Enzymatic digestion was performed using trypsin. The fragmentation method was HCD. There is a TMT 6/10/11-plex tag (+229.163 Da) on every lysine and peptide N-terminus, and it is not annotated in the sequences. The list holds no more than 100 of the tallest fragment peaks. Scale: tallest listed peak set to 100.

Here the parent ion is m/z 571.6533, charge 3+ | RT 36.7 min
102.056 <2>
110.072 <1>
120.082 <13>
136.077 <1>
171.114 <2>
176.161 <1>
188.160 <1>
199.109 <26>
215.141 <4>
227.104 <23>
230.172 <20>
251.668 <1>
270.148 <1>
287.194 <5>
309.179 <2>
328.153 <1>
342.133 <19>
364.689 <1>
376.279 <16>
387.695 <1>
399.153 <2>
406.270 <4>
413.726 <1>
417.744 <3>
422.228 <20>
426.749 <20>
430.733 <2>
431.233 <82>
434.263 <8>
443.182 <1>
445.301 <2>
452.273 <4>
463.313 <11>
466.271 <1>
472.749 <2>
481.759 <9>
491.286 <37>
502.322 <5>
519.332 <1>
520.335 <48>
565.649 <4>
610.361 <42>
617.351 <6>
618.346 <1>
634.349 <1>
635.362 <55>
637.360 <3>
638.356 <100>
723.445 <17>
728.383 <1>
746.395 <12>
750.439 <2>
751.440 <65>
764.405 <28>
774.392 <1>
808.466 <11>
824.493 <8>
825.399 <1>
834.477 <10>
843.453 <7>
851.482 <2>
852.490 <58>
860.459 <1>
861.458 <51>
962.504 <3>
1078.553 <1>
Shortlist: {"GFGFITPEDGSK": 0.99}
Modified residues: only the fixed ones; Formula: C73[13C]8H123N15[15N]2O23; Calculated monoisotopic mass: 1711.9187 Da; Precursor mass error: +11.3 ppm; Matched intensity: 93%; Bond coverage: 11 of 11; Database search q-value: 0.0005
Marked peaks: 102.056 -> immonium E; 120.082 -> immonium F; 171.114 -> internal TP-CO; 199.109 -> internal TP; 215.141 -> internal IT; 227.104 -> internal PE; 230.172 -> intact tag; 251.668 -> y3-H2O++; 287.194 -> b1+; 309.179 -> y4-H2O++; 328.153 -> internal TPE; 342.133 -> internal PED; 376.279 -> y1+; 399.153 -> internal PEDG; 406.270 -> a2+; 422.228 -> y6-H2O++; 431.233 -> y6++; 434.263 -> b2+; 443.182 -> internal TPED; 445.301 -> y2-H2O+; 463.313 -> y2+; 472.749 -> y7-H2O++; 481.759 -> y7++; 491.286 -> b3+; 502.322 -> y3-H2O+; 520.335 -> y3+; 565.649 -> p-H2O+++; 610.361 -> a4+; 617.351 -> y4-H2O+; 635.362 -> y4+; 638.356 -> b4+; 723.445 -> a5+; 746.395 -> y5-H2O+; 751.440 -> b5+; 764.405 -> y5+; 824.493 -> a6+; 834.477 -> b6-H2O+; 843.453 -> y6-H2O+; 852.490 -> b6+; 861.458 -> y6+; 962.504 -> y7+